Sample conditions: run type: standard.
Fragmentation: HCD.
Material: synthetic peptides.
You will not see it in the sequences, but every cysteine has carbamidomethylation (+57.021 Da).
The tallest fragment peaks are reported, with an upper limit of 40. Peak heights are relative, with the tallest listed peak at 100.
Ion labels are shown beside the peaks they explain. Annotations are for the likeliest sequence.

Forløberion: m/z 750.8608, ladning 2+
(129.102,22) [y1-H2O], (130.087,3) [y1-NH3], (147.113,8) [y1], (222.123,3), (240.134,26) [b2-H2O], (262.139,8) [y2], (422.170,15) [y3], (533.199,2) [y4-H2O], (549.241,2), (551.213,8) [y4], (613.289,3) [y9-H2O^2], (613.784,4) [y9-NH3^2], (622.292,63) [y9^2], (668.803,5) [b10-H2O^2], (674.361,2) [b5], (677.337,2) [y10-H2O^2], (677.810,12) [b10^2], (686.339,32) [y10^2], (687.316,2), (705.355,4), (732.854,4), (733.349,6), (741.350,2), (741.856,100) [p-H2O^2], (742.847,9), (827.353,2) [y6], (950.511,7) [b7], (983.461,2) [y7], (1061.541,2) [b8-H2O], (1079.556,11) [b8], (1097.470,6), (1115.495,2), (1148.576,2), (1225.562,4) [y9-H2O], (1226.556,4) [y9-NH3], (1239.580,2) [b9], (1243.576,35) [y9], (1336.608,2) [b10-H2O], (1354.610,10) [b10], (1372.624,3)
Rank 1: EKPYRYIECDK
How sure: 0.99
Chemical formula: C66H101N17O21S | Matched intensity: 90% | Cleavages seen: 8 of 10 | Residues the ladder does not order: P3-Y4, Y6-I7